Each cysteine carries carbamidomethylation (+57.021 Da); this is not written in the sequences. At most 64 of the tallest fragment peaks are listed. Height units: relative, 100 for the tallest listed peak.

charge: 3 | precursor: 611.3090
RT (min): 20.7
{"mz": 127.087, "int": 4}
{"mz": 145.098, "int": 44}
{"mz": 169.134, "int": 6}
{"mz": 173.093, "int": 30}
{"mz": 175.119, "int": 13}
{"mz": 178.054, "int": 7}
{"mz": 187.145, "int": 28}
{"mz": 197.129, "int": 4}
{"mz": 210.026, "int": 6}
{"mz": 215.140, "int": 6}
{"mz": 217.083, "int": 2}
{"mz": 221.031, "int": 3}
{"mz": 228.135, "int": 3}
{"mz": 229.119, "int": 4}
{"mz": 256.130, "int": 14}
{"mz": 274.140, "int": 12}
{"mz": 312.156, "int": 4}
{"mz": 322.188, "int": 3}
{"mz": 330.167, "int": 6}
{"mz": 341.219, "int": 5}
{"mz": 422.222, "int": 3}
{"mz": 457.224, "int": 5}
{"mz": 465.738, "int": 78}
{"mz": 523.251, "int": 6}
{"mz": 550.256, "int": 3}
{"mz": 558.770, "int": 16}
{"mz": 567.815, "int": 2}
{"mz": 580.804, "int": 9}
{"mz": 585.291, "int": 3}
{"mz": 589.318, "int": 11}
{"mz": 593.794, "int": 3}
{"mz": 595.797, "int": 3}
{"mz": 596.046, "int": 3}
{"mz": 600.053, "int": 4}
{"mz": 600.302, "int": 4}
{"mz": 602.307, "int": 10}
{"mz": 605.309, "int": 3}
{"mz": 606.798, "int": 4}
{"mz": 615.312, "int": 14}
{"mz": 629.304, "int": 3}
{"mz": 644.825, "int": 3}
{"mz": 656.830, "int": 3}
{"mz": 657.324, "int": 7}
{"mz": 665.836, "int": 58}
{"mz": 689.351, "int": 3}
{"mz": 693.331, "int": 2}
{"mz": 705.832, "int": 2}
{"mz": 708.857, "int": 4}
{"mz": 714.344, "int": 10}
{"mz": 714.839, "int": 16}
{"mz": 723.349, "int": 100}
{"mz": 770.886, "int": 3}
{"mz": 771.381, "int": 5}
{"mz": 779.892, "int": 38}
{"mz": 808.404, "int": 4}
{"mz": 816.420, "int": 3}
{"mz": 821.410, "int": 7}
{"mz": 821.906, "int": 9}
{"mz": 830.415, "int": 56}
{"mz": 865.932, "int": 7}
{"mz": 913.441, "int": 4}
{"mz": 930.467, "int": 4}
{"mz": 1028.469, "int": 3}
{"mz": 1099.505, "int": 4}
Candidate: TATIDTLADSHNNRFR - 99%
Modifications: none
Molecular formula: C76H122N26O27
Precursor error: +4.3 ppm
Share of listed intensity explained: 86%
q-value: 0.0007
Species: Candidatus Nitrospira
Measured neutral mass: 1830.905 Da
Ions assigned:
m/z 145.098: a2
m/z 173.093: b2
m/z 175.119: y1
m/z 187.145: int. TI-28
m/z 197.129: int. TI-18
m/z 215.140: int. TI
m/z 217.083: int. DT
m/z 229.119: int. ID
m/z 256.130: b3-18
m/z 274.140: b3
m/z 312.156: int. TID-18
m/z 322.188: y2
m/z 330.167: int. TID
m/z 422.222: y6^2+
m/z 457.224: y7-17^2+
m/z 465.738: y7^2+
m/z 523.251: y8^2+
m/z 550.256: y9-17^2+
m/z 558.770: y9^2+
m/z 585.291: b6-18
m/z 605.309: prec-18^3+
m/z 606.798: y10-17^2+
m/z 615.312: y10^2+
m/z 656.830: y11-18^2+
m/z 657.324: y11-17^2+
m/z 665.836: y11^2+
m/z 689.351: y5-17
m/z 714.344: y12-18^2+
m/z 714.839: y12-17^2+
m/z 723.349: y12^2+
m/z 770.886: y13-18^2+
m/z 771.381: y13-17^2+
m/z 779.892: y13^2+
m/z 821.410: y14-18^2+
m/z 821.906: y14-17^2+
m/z 830.415: y14^2+
m/z 865.932: y15^2+
m/z 913.441: y7-17
m/z 930.467: y7
m/z 1028.469: y8-17
m/z 1099.505: y9-17

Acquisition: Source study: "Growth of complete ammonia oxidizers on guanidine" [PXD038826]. The sample under study is from Candidatus Nitrospira inopinata. Protein cleavage by trypsin. Spectra were recorded on Q Exactive HF using HCD fragmentation.